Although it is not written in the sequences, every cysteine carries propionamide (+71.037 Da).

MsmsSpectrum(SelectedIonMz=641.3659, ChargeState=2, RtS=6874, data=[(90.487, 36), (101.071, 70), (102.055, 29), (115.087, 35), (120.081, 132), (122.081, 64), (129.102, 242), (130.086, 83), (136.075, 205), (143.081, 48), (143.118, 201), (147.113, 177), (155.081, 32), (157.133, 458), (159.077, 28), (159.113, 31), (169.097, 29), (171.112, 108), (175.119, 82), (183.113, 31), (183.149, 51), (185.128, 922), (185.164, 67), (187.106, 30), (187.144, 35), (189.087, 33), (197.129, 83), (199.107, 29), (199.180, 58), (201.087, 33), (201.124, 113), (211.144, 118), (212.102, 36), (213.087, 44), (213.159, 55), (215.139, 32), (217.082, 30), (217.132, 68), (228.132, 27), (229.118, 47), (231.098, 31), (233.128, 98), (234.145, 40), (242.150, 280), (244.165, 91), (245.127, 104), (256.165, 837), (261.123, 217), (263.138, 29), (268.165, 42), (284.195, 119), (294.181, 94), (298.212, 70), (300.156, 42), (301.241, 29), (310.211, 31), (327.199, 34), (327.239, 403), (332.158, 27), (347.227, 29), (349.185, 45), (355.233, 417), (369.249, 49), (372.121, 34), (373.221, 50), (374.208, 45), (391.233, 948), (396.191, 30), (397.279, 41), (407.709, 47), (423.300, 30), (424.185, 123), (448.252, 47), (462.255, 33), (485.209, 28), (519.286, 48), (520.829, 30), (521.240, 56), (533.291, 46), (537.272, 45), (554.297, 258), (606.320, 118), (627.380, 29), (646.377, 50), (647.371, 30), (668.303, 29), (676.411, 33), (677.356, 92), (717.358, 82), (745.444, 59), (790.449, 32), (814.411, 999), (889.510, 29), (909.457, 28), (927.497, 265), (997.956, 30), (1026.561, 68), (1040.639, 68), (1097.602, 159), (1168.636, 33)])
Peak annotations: int AA-CO = 115.087, immonium F = 120.081, y1-H2O = 129.102, y1-NH3 = 130.086, immonium Y = 136.075, int AA = 143.081, int AV-CO = 143.118, y1 = 147.113, a2 = 157.133, int AV = 171.112, int IP-CO = 183.149, b2 = 185.128, int VI-CO = 185.164, int IP = 211.144, int VI = 213.159, int PF-CO = 217.132, int PY-CO = 233.128, int AAV = 242.150, int PF = 245.127, b3 = 256.165, int PY = 261.123, int AVI = 284.195, y2 = 294.181, int VIP = 310.211, a4 = 327.239, b4 = 355.233, y3-H2O = 373.221, y3-NH3 = 374.208, y3 = 391.233, y6(2+) = 407.709, int PYY = 424.185, int PYYP = 521.240, y4-NH3 = 537.272, y4 = 554.297, int PYYPF = 668.303, y5 = 717.358, y6 = 814.411, y7 = 927.497, y8 = 1026.561, y9 = 1097.602, y10 = 1168.636
Likeliest peptide: IAAVIPYYPFK [99%]
Mods: none
Chemical formula: C66H96N12O14
Mass error: +0.3 ppm
Protein match: adenine phosphoribosyltransferase (PANT1444_LOCUS3823, A0A7S0E4Q5)
Location: 30-40
Order taken from the database: none

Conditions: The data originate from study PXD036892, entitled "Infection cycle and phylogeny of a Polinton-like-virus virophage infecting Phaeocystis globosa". The sample was digested using trypsin. The method of fragmentation was HCD.